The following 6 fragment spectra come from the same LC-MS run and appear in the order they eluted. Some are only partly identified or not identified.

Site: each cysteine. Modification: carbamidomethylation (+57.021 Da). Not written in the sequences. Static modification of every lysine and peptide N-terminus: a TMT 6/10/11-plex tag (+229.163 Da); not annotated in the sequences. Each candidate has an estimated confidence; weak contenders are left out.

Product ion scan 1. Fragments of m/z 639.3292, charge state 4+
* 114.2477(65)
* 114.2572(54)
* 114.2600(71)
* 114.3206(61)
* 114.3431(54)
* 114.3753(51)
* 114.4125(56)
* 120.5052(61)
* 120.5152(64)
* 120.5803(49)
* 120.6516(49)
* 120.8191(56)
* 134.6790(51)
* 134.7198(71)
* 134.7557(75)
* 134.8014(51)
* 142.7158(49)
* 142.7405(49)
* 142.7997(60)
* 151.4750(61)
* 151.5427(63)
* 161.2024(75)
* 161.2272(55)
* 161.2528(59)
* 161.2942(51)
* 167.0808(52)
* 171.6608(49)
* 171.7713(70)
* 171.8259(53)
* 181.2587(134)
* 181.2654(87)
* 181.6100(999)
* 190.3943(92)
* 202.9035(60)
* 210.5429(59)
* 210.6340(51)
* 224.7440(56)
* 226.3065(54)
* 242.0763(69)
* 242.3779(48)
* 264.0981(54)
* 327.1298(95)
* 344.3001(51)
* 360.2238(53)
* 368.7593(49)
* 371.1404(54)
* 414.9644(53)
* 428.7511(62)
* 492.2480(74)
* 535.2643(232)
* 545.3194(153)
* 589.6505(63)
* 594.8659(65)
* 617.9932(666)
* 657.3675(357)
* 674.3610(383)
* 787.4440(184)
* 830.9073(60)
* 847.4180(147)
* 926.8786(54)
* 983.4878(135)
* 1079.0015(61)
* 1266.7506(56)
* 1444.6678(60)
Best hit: SLDELQDGSQVAVPNDPTNLGR
Conf.: 60%
Alternatives: something else - 40%
Peaks accounted for:
* 114.2477(65) [n/a]
* 114.2572(54) [n/a]
* 114.2600(71) [n/a]
* 114.3206(61) [n/a]
* 114.3431(54) [n/a]
* 114.3753(51) [n/a]
* 114.4125(56) [n/a]
* 120.5052(61) [n/a]
* 120.5152(64) [n/a]
* 120.5803(49) [n/a]
* 120.6516(49) [n/a]
* 120.8191(56) [n/a]
* 134.6790(51) [n/a]
* 134.7198(71) [n/a]
* 134.7557(75) [n/a]
* 134.8014(51) [n/a]
* 142.7158(49) [n/a]
* 142.7405(49) [n/a]
* 142.7997(60) [n/a]
* 151.4750(61) [n/a]
* 151.5427(63) [n/a]
* 161.2024(75) [n/a]
* 161.2272(55) [n/a]
* 161.2528(59) [n/a]
* 161.2942(51) [n/a]
* 167.0808(52) [n/a]
* 171.6608(49) [n/a]
* 171.7713(70) [n/a]
* 171.8259(53) [n/a]
* 181.2587(134) [n/a]
* 181.2654(87) [n/a]
* 181.6100(999) [n/a]
* 190.3943(92) [n/a]
* 202.9035(60) [n/a]
* 210.5429(59) [n/a]
* 210.6340(51) [n/a]
* 224.7440(56) [n/a]
* 226.3065(54) [n/a]
* 242.0763(69) [n/a]
* 242.3779(48) [n/a]
* 264.0981(54) [n/a]
* 327.1298(95) [n/a]
* 344.3001(51) [n/a]
* 360.2238(53) [n/a]
* 368.7593(49) [n/a]
* 371.1404(54) [n/a]
* 414.9644(53) [n/a]
* 428.7511(62) [n/a]
* 492.2480(74) [y9(2+)]
* 535.2643(232) [n/a]
* 545.3194(153) [b3]
* 589.6505(63) [n/a]
* 594.8659(65) [n/a]
* 617.9932(666) [n/a]
* 657.3675(357) [y6]
* 674.3610(383) [b4]
* 787.4440(184) [b5]
* 830.9073(60) [n/a]
* 847.4180(147) [n/a]
* 926.8786(54) [n/a]
* 983.4878(135) [y9]
* 1079.0015(61) [n/a]
* 1266.7506(56) [n/a]
* 1444.6678(60) [n/a]

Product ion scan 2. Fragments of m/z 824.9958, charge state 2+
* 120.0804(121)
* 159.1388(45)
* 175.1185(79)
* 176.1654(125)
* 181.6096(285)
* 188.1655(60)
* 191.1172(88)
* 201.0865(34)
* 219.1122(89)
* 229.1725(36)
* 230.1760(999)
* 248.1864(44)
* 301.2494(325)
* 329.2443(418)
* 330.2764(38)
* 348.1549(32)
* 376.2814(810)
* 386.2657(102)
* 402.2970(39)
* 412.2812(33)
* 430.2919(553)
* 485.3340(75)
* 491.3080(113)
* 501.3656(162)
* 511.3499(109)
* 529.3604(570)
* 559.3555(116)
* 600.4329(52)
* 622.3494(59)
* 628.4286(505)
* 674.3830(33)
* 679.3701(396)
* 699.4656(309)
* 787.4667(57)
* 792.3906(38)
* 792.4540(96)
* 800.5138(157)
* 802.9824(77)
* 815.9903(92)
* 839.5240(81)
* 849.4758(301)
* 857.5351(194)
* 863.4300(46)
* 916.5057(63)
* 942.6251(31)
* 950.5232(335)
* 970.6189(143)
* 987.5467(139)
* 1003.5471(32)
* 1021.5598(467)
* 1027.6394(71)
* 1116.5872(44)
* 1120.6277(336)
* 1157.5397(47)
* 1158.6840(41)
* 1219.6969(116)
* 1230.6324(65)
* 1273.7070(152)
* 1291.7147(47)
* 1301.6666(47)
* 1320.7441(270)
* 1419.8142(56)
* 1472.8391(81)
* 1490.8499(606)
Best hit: VTVVATGIGMDK
Conf.: 99%
Peaks accounted for:
* 120.0804(121) [n/a]
* 159.1388(45) [n/a]
* 175.1185(79) [n/a]
* 176.1654(125) [n/a]
* 181.6096(285) [n/a]
* 188.1655(60) [n/a]
* 191.1172(88) [n/a]
* 201.0865(34) [n/a]
* 219.1122(89) [n/a]
* 229.1725(36) [n/a]
* 230.1760(999) [n/a]
* 248.1864(44) [n/a]
* 301.2494(325) [a1]
* 329.2443(418) [b1]
* 330.2764(38) [n/a]
* 348.1549(32) [n/a]
* 376.2814(810) [y1]
* 386.2657(102) [n/a]
* 402.2970(39) [a2]
* 412.2812(33) [b2-H2O]
* 430.2919(553) [b2]
* 485.3340(75) [n/a]
* 491.3080(113) [y2]
* 501.3656(162) [a3]
* 511.3499(109) [b3-H2O]
* 529.3604(570) [b3]
* 559.3555(116) [n/a]
* 600.4329(52) [a4]
* 622.3494(59) [y3]
* 628.4286(505) [b4]
* 674.3830(33) [n/a]
* 679.3701(396) [y4]
* 699.4656(309) [b5]
* 787.4667(57) [n/a]
* 792.3906(38) [n/a]
* 792.4540(96) [y5]
* 800.5138(157) [b6]
* 802.9824(77) [n/a]
* 815.9903(92) [p-H2O(2+)]
* 839.5240(81) [b7-H2O]
* 849.4758(301) [y6]
* 857.5351(194) [b7]
* 863.4300(46) [n/a]
* 916.5057(63) [n/a]
* 942.6251(31) [a8]
* 950.5232(335) [y7]
* 970.6189(143) [b8]
* 987.5467(139) [n/a]
* 1003.5471(32) [y8-H2O]
* 1021.5598(467) [y8]
* 1027.6394(71) [b9]
* 1116.5872(44) [n/a]
* 1120.6277(336) [y9]
* 1157.5397(47) [n/a]
* 1158.6840(41) [b10]
* 1219.6969(116) [y10]
* 1230.6324(65) [n/a]
* 1273.7070(152) [b11]
* 1291.7147(47) [n/a]
* 1301.6666(47) [n/a]
* 1320.7441(270) [y11]
* 1419.8142(56) [n/a]
* 1472.8391(81) [n/a]
* 1490.8499(606) [n/a]

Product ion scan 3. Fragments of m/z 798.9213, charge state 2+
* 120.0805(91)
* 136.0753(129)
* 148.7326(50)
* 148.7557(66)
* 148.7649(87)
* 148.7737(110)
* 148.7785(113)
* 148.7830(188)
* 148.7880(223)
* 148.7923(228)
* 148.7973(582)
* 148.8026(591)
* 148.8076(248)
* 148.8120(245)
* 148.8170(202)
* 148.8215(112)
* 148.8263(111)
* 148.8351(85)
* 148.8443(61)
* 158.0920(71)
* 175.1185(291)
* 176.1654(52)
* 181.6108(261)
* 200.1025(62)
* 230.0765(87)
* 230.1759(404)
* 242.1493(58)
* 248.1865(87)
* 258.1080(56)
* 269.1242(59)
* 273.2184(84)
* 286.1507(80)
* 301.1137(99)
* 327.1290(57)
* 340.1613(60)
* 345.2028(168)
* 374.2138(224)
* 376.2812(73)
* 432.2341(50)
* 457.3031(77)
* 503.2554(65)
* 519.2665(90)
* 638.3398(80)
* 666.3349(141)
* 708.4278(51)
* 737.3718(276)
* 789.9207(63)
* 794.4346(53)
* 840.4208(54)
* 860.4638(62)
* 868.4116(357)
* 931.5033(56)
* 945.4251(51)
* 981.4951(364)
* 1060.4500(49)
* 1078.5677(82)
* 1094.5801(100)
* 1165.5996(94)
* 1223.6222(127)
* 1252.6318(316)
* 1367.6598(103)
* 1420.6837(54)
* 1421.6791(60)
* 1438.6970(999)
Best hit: DSSFAMLLEAQR
Conf.: 99%
Peaks accounted for:
* 120.0805(91) [imm F]
* 136.0753(129) [n/a]
* 148.7326(50) [n/a]
* 148.7557(66) [n/a]
* 148.7649(87) [n/a]
* 148.7737(110) [n/a]
* 148.7785(113) [n/a]
* 148.7830(188) [n/a]
* 148.7880(223) [n/a]
* 148.7923(228) [n/a]
* 148.7973(582) [n/a]
* 148.8026(591) [n/a]
* 148.8076(248) [n/a]
* 148.8120(245) [n/a]
* 148.8170(202) [n/a]
* 148.8215(112) [n/a]
* 148.8263(111) [n/a]
* 148.8351(85) [n/a]
* 148.8443(61) [n/a]
* 158.0920(71) [y1-NH3]
* 175.1185(291) [y1]
* 176.1654(52) [n/a]
* 181.6108(261) [n/a]
* 200.1025(62) [n/a]
* 230.0765(87) [n/a]
* 230.1759(404) [n/a]
* 242.1493(58) [n/a]
* 248.1865(87) [n/a]
* 258.1080(56) [n/a]
* 269.1242(59) [n/a]
* 273.2184(84) [n/a]
* 286.1507(80) [y2-NH3]
* 301.1137(99) [n/a]
* 327.1290(57) [n/a]
* 340.1613(60) [n/a]
* 345.2028(168) [b1]
* 374.2138(224) [y3]
* 376.2812(73) [n/a]
* 432.2341(50) [b2]
* 457.3031(77) [n/a]
* 503.2554(65) [y4]
* 519.2665(90) [b3]
* 638.3398(80) [a4]
* 666.3349(141) [b4]
* 708.4278(51) [n/a]
* 737.3718(276) [b5]
* 789.9207(63) [p-H2O(2+)]
* 794.4346(53) [n/a]
* 840.4208(54) [a6]
* 860.4638(62) [y7]
* 868.4116(357) [b6]
* 931.5033(56) [y8]
* 945.4251(51) [n/a]
* 981.4951(364) [b7]
* 1060.4500(49) [n/a]
* 1078.5677(82) [y9]
* 1094.5801(100) [b8]
* 1165.5996(94) [y10]
* 1223.6222(127) [b9]
* 1252.6318(316) [y11]
* 1367.6598(103) [n/a]
* 1420.6837(54) [n/a]
* 1421.6791(60) [n/a]
* 1438.6970(999) [n/a]

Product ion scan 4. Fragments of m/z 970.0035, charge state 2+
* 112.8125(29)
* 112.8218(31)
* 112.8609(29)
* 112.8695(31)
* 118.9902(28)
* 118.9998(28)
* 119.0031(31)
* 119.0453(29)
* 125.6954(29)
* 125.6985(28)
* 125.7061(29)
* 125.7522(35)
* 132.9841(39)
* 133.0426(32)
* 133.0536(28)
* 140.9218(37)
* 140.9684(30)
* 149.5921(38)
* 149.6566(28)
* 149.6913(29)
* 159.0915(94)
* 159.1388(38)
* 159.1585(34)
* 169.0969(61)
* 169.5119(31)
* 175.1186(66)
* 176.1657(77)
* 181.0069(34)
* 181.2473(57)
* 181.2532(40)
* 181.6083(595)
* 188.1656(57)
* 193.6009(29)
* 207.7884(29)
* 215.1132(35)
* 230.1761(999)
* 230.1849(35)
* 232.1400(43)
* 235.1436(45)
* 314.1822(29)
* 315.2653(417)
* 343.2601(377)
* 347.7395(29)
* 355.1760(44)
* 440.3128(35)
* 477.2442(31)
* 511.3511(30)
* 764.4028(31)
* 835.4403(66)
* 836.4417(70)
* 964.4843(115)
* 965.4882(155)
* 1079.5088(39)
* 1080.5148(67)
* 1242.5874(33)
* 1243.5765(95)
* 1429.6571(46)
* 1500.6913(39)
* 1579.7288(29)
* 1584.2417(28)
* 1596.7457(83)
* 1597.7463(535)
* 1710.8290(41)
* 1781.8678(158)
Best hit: IPAWYDEAGNVYVGR
Conf.: 99%
Peaks accounted for:
* 112.8125(29) [n/a]
* 112.8218(31) [n/a]
* 112.8609(29) [n/a]
* 112.8695(31) [n/a]
* 118.9902(28) [n/a]
* 118.9998(28) [n/a]
* 119.0031(31) [n/a]
* 119.0453(29) [n/a]
* 125.6954(29) [n/a]
* 125.6985(28) [n/a]
* 125.7061(29) [n/a]
* 125.7522(35) [n/a]
* 132.9841(39) [n/a]
* 133.0426(32) [n/a]
* 133.0536(28) [n/a]
* 140.9218(37) [n/a]
* 140.9684(30) [n/a]
* 149.5921(38) [n/a]
* 149.6566(28) [n/a]
* 149.6913(29) [n/a]
* 159.0915(94) [imm W]
* 159.1388(38) [n/a]
* 159.1585(34) [n/a]
* 169.0969(61) [n/a]
* 169.5119(31) [n/a]
* 175.1186(66) [y1]
* 176.1657(77) [n/a]
* 181.0069(34) [n/a]
* 181.2473(57) [n/a]
* 181.2532(40) [n/a]
* 181.6083(595) [n/a]
* 188.1656(57) [n/a]
* 193.6009(29) [n/a]
* 207.7884(29) [n/a]
* 215.1132(35) [y2-NH3]
* 230.1761(999) [n/a]
* 230.1849(35) [n/a]
* 232.1400(43) [y2]
* 235.1436(45) [n/a]
* 314.1822(29) [y3-NH3]
* 315.2653(417) [n/a]
* 343.2601(377) [n/a]
* 347.7395(29) [n/a]
* 355.1760(44) [internal-PAW]
* 440.3128(35) [b2]
* 477.2442(31) [y4-NH3]
* 511.3511(30) [b3]
* 764.4028(31) [y7]
* 835.4403(66) [y8]
* 836.4417(70) [y8 M+1]
* 964.4843(115) [y9]
* 965.4882(155) [n/a]
* 1079.5088(39) [y10]
* 1080.5148(67) [n/a]
* 1242.5874(33) [y11]
* 1243.5765(95) [n/a]
* 1429.6571(46) [n/a]
* 1500.6913(39) [n/a]
* 1579.7288(29) [y14-NH3]
* 1584.2417(28) [n/a]
* 1596.7457(83) [y14]
* 1597.7463(535) [n/a]
* 1710.8290(41) [n/a]
* 1781.8678(158) [n/a]

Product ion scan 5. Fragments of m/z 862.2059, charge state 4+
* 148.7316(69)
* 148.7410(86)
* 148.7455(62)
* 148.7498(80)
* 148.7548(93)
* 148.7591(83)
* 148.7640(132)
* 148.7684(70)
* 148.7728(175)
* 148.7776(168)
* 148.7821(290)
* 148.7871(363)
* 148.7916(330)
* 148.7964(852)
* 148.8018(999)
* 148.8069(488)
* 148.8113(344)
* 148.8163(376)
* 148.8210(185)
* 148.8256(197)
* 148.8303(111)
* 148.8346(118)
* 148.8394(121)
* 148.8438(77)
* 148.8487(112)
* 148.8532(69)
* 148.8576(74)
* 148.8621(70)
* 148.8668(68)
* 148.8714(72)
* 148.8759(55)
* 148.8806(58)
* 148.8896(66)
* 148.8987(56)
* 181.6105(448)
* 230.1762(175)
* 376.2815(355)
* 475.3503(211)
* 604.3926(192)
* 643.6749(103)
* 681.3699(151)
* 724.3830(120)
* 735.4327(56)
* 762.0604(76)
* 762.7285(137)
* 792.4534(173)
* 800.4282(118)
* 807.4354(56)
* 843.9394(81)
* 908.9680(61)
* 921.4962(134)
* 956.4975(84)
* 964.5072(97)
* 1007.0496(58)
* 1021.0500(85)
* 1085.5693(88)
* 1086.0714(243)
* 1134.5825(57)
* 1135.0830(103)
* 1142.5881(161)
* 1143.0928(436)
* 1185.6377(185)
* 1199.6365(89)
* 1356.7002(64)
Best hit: RAVIESENSAERDQLLENLQEGMEVK
Conf.: 90%
Peaks accounted for:
* 148.7316(69) [n/a]
* 148.7410(86) [n/a]
* 148.7455(62) [n/a]
* 148.7498(80) [n/a]
* 148.7548(93) [n/a]
* 148.7591(83) [n/a]
* 148.7640(132) [n/a]
* 148.7684(70) [n/a]
* 148.7728(175) [n/a]
* 148.7776(168) [n/a]
* 148.7821(290) [n/a]
* 148.7871(363) [n/a]
* 148.7916(330) [n/a]
* 148.7964(852) [n/a]
* 148.8018(999) [n/a]
* 148.8069(488) [n/a]
* 148.8113(344) [n/a]
* 148.8163(376) [n/a]
* 148.8210(185) [n/a]
* 148.8256(197) [n/a]
* 148.8303(111) [n/a]
* 148.8346(118) [n/a]
* 148.8394(121) [n/a]
* 148.8438(77) [n/a]
* 148.8487(112) [n/a]
* 148.8532(69) [n/a]
* 148.8576(74) [n/a]
* 148.8621(70) [n/a]
* 148.8668(68) [n/a]
* 148.8714(72) [n/a]
* 148.8759(55) [n/a]
* 148.8806(58) [n/a]
* 148.8896(66) [n/a]
* 148.8987(56) [n/a]
* 181.6105(448) [n/a]
* 230.1762(175) [n/a]
* 376.2815(355) [y1]
* 475.3503(211) [y2]
* 604.3926(192) [y3]
* 643.6749(103) [n/a]
* 681.3699(151) [n/a]
* 724.3830(120) [n/a]
* 735.4327(56) [y4]
* 762.0604(76) [b18(3+)]
* 762.7285(137) [n/a]
* 792.4534(173) [y5]
* 800.4282(118) [n/a]
* 807.4354(56) [y12-H2O(2+)]
* 843.9394(81) [b13(2+)]
* 908.9680(61) [n/a]
* 921.4962(134) [y6]
* 956.4975(84) [n/a]
* 964.5072(97) [b15(2+)]
* 1007.0496(58) [y15-H2O(2+)]
* 1021.0500(85) [b16(2+)]
* 1085.5693(88) [b17(2+)]
* 1086.0714(243) [n/a]
* 1134.5825(57) [n/a]
* 1135.0830(103) [n/a]
* 1142.5881(161) [b18(2+)]
* 1143.0928(436) [n/a]
* 1185.6377(185) [n/a]
* 1199.6365(89) [n/a]
* 1356.7002(64) [n/a]

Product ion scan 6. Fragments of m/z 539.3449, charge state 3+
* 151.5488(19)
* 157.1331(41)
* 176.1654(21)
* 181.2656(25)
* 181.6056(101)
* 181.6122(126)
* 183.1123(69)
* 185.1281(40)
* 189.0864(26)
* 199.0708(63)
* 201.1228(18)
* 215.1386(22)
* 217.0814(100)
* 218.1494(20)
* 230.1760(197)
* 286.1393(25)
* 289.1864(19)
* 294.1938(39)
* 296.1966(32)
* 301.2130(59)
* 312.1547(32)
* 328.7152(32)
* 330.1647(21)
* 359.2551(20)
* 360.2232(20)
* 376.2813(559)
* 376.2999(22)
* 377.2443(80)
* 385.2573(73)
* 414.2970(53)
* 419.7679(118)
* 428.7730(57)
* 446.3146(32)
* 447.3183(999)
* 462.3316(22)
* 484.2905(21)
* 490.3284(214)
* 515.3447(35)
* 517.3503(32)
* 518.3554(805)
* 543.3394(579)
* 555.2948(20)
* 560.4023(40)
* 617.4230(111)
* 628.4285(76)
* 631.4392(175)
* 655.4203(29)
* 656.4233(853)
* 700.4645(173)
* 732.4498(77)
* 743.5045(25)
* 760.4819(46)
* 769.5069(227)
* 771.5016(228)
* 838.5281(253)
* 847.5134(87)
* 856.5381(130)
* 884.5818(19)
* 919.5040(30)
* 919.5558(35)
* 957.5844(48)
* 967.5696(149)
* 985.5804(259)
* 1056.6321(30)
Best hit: ALEIISELAAK
Conf.: 99%
Peaks accounted for:
* 151.5488(19) [n/a]
* 157.1331(41) [internal-LA-CO]
* 176.1654(21) [n/a]
* 181.2656(25) [n/a]
* 181.6056(101) [n/a]
* 181.6122(126) [n/a]
* 183.1123(69) [internal-IS-H2O]
* 185.1281(40) [internal-LA]
* 189.0864(26) [n/a]
* 199.0708(63) [n/a]
* 201.1228(18) [internal-IS]
* 215.1386(22) [n/a]
* 217.0814(100) [n/a]
* 218.1494(20) [n/a]
* 230.1760(197) [n/a]
* 286.1393(25) [n/a]
* 289.1864(19) [n/a]
* 294.1938(39) [n/a]
* 296.1966(32) [n/a]
* 301.2130(59) [b1]
* 312.1547(32) [n/a]
* 328.7152(32) [n/a]
* 330.1647(21) [n/a]
* 359.2551(20) [y1-NH3]
* 360.2232(20) [n/a]
* 376.2813(559) [y1]
* 376.2999(22) [n/a]
* 377.2443(80) [n/a]
* 385.2573(73) [n/a]
* 414.2970(53) [b2]
* 419.7679(118) [n/a]
* 428.7730(57) [n/a]
* 446.3146(32) [n/a]
* 447.3183(999) [y2]
* 462.3316(22) [n/a]
* 484.2905(21) [n/a]
* 490.3284(214) [n/a]
* 515.3447(35) [a3]
* 517.3503(32) [n/a]
* 518.3554(805) [y3]
* 543.3394(579) [b3]
* 555.2948(20) [n/a]
* 560.4023(40) [n/a]
* 617.4230(111) [n/a]
* 628.4285(76) [a4]
* 631.4392(175) [y4]
* 655.4203(29) [n/a]
* 656.4233(853) [b4]
* 700.4645(173) [n/a]
* 732.4498(77) [n/a]
* 743.5045(25) [n/a]
* 760.4819(46) [y5]
* 769.5069(227) [b5]
* 771.5016(228) [n/a]
* 838.5281(253) [b6-H2O]
* 847.5134(87) [y6]
* 856.5381(130) [b6]
* 884.5818(19) [n/a]
* 919.5040(30) [n/a]
* 919.5558(35) [n/a]
* 957.5844(48) [a7]
* 967.5696(149) [b7-H2O]
* 985.5804(259) [b7]
* 1056.6321(30) [n/a]

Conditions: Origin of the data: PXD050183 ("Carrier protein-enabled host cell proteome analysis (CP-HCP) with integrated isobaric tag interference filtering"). The material is from Escherichia coli. The study tests how a high-abundance recombinant protein (BSA) interferes with quantification of E. coli host cell proteins in TMT-multiplexed carrier-proteome experiments. It compares MS2 and MS3 (SPS with real-time search) acquisition methods and introduces an interference detection channel to flag co-isolation and co-fragmentation. Sample details: strain: DH5-alpha; material: cell lysate digest; medium: LB broth. Peptides were generated by digestion with trypsin. Precursors were fragmented using HCD; instrument: Orbitrap Fusion.